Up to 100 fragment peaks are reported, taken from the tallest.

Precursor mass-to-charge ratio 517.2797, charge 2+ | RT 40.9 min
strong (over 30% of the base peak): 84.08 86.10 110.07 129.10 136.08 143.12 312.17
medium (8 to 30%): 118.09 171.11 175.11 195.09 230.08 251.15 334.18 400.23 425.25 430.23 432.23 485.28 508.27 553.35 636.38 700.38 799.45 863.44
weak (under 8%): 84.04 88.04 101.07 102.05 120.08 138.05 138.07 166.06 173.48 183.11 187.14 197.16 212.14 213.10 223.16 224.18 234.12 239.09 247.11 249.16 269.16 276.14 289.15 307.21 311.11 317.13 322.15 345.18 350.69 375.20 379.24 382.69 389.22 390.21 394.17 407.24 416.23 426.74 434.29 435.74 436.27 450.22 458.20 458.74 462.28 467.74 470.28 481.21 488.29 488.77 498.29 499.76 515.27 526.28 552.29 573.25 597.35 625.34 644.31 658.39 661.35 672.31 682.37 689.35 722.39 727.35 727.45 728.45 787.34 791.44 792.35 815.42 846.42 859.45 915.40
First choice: GLYM[Oxidation]KLHGV - 99%
PTMs: oxidation on M4 | Formula: C47H76N12O12S | Share of listed intensity explained: 71%
Fragment ions:
| m/z | ion |
|---|---|
| 84.08 | K-17 immonium |
| 86.10 | L/I immonium |
| 110.07 | H immonium |
| 118.09 | y1 |
| 136.08 | Y immonium |
| 143.12 | a2 |
| 171.11 | b2 |
| 175.11 | y2 |
| 195.09 | int(HG) |
| 223.16 | int(LH-28) |
| 251.15 | int(LH) |
| 276.14 | int(M[Oxidation]K) |
| 311.11 | int(YM[Oxidation]) |
| 312.17 | y3 |
| 334.18 | b3 |
| 350.69 | y6(2+) |
| 379.24 | int(KLH) |
| 389.22 | int(M[Oxidation]KL) |
| 400.23 | y7-64(2+) |
| 407.24 | y4-18 |
| 425.25 | y4 |
| 430.23 | b7(2+) |
| 432.23 | y7(2+) |
| 436.27 | int(KLHG) |
| 450.22 | b8-17(2+) |
| 458.74 | b8(2+) |
| 481.21 | b4 |
| 485.28 | parent-64(2+) |
| 488.77 | y8(2+) |
| 508.27 | parent-18(2+) |
| 526.28 | int(M[Oxidation]KLH) |
| 552.29 | int(LYM[Oxidation]K) |
| 553.35 | y5 |
| 636.38 | y6-64 |
| 658.39 | b6-64 |
| 700.38 | y6 |
| 722.39 | b6 |
| 799.45 | y7-64 |
| 846.42 | y7-17 |
| 859.45 | b7 |
| 863.44 | y7 |

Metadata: Organism: Homo sapiens. Experimental condition: run type: fraction series; strain: SK-N-MC expressing HLA-A*02:01; material: cells; health: Ewing sarcoma; treatment: interferon gamma; dose: 100 IU/mL; time: 24 h; extract: HLA class I peptides (bb7.2 immunoprecipitation); fraction: 1. Proteolytic digestion was not part of the sample preparation. Instrument: Orbitrap Fusion (fragmentation by HCD).